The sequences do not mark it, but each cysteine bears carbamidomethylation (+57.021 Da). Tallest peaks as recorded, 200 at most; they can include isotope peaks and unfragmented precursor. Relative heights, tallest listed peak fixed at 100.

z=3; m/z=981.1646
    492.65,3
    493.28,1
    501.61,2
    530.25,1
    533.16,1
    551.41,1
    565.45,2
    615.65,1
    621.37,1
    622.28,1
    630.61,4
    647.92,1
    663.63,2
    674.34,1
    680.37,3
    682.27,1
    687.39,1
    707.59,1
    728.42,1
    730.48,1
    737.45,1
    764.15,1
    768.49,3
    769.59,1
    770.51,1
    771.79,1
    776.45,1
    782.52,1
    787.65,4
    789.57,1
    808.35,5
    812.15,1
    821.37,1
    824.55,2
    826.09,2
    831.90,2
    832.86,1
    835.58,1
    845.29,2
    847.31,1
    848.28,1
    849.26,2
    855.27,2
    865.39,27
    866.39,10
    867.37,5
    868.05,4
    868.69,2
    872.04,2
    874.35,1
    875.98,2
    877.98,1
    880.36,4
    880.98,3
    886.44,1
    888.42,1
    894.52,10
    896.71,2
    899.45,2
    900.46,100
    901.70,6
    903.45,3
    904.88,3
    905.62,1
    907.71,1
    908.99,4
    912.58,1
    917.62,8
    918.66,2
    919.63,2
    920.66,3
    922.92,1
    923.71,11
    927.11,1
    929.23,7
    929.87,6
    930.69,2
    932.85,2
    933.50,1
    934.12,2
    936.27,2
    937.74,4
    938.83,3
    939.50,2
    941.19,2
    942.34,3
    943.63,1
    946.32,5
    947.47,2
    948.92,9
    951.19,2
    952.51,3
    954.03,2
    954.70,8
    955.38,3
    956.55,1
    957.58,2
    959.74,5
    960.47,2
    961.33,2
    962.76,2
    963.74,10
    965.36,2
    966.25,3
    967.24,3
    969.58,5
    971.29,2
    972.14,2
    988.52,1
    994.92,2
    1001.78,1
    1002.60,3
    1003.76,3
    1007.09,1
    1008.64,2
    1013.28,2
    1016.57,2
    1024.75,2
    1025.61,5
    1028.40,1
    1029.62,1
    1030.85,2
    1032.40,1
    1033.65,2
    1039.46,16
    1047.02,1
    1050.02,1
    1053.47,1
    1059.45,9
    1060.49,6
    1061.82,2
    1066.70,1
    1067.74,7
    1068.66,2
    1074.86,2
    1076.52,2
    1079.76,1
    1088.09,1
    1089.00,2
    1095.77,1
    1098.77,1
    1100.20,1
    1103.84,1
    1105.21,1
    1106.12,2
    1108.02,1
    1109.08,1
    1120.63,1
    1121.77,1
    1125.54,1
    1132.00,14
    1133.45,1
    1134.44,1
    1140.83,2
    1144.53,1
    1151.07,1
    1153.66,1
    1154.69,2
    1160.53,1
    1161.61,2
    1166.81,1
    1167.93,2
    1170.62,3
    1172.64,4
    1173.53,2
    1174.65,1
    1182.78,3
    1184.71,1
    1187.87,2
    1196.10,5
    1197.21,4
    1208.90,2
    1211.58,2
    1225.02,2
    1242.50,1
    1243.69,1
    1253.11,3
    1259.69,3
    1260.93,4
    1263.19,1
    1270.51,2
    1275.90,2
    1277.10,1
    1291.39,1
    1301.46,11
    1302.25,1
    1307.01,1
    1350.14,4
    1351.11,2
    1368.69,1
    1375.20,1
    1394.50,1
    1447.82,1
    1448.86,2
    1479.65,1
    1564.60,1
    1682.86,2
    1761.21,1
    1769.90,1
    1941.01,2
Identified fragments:
| m/z | ion |
|---|---|
| 680.37 | b7 |
| 808.35 | b8 |
| 865.39 | y8 |
| 866.39 | y8 iso1 |
| 880.36 | y17^2 |
| 894.52 | y25-18^3 or y25-17^3 |
| 900.46 | y25^3 |
| 917.62 | b27-17^3 or b27-18^3 |
| 955.38 | b9 |
| 956.55 | b9 iso1 |
| 1002.60 | y9 |
| 1039.46 | b20^2 |
| 1059.45 | y10 |
| 1060.49 | y10 iso1 |
| 1067.74 | y20^2 |
| 1132.00 | y21^2 |
| 1172.64 | y11 |
| 1173.53 | y11 iso1 |
| 1182.78 | b11 |
| 1196.10 | y22^2 |
| 1259.69 | y12 |
| 1301.46 | y24^2 |
Top hit: VGSPPLEKFNIWGGSLSLGHPFGATGCR, 99%
Modified residues: only the fixed ones; Precursor error: +0.5 ppm; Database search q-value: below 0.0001; Protein: Trifunctional enzyme subunit beta, mitochondrial (Hadhb, Q99JY0); Location: 410-437; Taxon: Mus musculus; Stretches of unproven order: V1-S3, P5-L6, N10-I11, W12-L16, P21-R28

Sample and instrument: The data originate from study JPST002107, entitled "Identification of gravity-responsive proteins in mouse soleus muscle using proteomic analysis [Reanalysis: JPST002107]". The sample was taken from Mus musculus. The proteins were cleaved with trypsin. The instrument was LTQ Orbitrap Elite. Fragment m/z values are accurate only to about 0.5.